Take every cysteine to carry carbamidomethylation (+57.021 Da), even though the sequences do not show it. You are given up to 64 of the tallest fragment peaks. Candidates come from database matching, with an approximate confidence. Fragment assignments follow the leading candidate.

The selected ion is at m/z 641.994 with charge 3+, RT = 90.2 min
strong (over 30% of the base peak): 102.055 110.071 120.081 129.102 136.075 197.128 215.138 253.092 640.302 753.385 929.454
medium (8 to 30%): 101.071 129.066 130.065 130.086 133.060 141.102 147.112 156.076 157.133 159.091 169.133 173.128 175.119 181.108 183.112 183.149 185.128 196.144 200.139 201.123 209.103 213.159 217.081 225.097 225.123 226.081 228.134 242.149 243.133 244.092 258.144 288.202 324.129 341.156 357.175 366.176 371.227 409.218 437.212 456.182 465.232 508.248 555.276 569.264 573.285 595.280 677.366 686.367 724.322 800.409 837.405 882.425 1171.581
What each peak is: y1 +N = 133.06; y3 +HA = 341.16; y4 +D = 456.18; y5 +L = 569.26; y6 +A = 640.30; y7 +I = 753.39; y8 +E = 882.43; b3 +KLE = 371.23; b5 +SD = 573.29; b6 +I = 686.37; b7 +N = 800.41; b8 +E = 929.45; b8^2+ = 465.23; b10 +LE = 1171.58; y3-17 = 324.13; b5-18 = 555.28; internal-INE = 357.18; internal-LDH = 366.18; internal-ALDH = 437.21; immonium E = 102.06; immonium H = 110.07
Likeliest peptide: KLESDINELEIALDHAN (99%)
Mods: none
Backbone bonds with an ion: 12 of 16
Cleavage: one end was not made by the enzyme
Order not fixed by the main ion series: K1-E3, S4-D5, H15-A16

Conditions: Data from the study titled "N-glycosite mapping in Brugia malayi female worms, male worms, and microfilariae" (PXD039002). Sample: Brugia malayi. Digested with trypsin. Instrument used: Q Exactive. Fragmentation used: HCD.